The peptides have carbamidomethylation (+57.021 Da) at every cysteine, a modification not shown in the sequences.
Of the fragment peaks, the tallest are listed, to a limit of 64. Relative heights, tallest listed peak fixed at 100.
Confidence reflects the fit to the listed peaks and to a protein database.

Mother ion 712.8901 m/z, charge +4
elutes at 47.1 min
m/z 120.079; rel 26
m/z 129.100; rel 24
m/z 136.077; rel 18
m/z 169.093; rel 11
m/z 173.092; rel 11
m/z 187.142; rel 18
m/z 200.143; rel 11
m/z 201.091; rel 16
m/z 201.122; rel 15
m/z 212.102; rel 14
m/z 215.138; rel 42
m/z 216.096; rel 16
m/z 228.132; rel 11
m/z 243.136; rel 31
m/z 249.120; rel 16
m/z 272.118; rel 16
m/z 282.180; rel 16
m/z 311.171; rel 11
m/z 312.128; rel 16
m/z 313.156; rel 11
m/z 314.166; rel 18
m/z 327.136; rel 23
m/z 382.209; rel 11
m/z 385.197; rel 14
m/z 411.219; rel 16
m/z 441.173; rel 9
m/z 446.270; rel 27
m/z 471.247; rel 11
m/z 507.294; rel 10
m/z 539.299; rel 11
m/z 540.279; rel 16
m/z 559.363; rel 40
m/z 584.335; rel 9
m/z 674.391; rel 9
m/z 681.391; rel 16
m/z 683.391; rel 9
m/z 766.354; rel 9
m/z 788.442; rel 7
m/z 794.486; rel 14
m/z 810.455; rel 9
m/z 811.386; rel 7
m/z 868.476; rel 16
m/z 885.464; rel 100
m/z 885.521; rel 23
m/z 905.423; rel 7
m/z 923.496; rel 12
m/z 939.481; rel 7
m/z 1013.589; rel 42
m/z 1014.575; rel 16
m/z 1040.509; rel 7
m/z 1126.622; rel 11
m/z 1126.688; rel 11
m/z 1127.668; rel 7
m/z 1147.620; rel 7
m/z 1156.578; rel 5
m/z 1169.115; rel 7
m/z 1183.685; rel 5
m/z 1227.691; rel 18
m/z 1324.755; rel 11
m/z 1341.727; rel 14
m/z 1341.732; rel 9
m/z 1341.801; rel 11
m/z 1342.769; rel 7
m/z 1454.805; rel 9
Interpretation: LEAAKPALEEAEAALNTIKPNDIATVR
Match probability: 99%
Elemental formula: C124H210N34O42
Theoretical neutral mass: 2847.5342 Da
Precursor mass error: -1.0 ppm
Matched intensity: 41%
Backbone bonds with an ion: 13 of 26
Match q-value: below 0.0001
Source protein: Dynein axonemal heavy chain 8 (DNAH8, G1T585)
Position in protein: 3146-3172
Taxon: Oryctolagus cuniculus
Neutral mass: 2847.531 Da
Fragment ions:
446.27: y4
559.36: y5
674.39: y6
788.44: y7
885.46: y8
1013.59: y9
507.29: y9++
1227.69: y11
1341.73: y12
1454.81: y13
243.14: b2
314.17: b3
681.39: b7
794.49: b8
215.14: a2
282.18: internal PAL

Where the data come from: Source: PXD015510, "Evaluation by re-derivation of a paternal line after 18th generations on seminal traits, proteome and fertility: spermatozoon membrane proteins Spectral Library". In terms of species, the sample is from Oryctolagus cuniculus cuniculus. The sample: strain: paternal line R; material: spermatozoa. Proteins were cut into peptides with trypsin. The peptides were measured on TripleTOF 5600.